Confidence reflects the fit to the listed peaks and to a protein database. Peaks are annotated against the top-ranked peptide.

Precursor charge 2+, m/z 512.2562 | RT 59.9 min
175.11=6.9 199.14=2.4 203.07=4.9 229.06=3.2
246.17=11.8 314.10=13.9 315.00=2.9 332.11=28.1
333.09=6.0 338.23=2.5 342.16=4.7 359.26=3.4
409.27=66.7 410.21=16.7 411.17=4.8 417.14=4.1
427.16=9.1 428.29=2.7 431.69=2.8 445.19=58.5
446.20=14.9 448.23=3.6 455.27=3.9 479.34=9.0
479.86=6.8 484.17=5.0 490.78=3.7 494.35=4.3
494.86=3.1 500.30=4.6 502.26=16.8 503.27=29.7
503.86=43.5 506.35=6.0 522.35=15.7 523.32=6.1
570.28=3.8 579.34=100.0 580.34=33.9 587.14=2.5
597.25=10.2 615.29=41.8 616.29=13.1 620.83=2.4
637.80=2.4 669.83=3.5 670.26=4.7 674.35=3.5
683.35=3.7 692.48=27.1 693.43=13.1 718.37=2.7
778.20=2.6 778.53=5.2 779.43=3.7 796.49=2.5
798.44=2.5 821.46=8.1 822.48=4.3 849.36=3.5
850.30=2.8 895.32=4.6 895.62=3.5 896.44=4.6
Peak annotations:
y2	246.17
y3	409.27
y4	522.35
y5	579.34
y6	692.48
y7	821.46
b2	203.07
b3	332.11
b4	445.19
b5	502.26
b6	615.29
b8	849.36
b3-H2O	314.10
b4-H2O	427.16
b5-H2O	484.17
b6-H2O	597.25
prec-H2O++	503.27
y3 13C	410.21
b4-H2O 13C	428.29
b4 13C	446.20
y4 13C	523.32
y5 13C	580.34
b6 13C	616.29
y6 13C	693.43
y7 13C	822.48
Rank 1: DSELGIYAR
ID confidence: very high, 99%
Modified residues: none | Molecular formula: C44H70N12O16 | Bonds covered: 7 of 8 | Source protein: protein-serine/threonine phosphatase (AB1Y20_009579, A0AB34K651) | Location: 960-968 | Stretches of unproven order: D1-S2

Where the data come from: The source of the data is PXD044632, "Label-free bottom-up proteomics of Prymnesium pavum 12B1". The sample was prepared from Prymnesium parvum. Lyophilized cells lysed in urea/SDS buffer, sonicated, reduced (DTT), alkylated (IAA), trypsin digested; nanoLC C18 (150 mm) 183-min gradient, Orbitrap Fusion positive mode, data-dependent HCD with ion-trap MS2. Conditions of this sample: strain: 12B1; material: lyophilized cell pellet; extract: tryptic peptides (urea/SDS lysate). The digesting enzyme was trypsin. For these measurements the instrument was Orbitrap Fusion and fragmentation was done by CID. The fragment scans are low resolution (about ±0.5 m/z).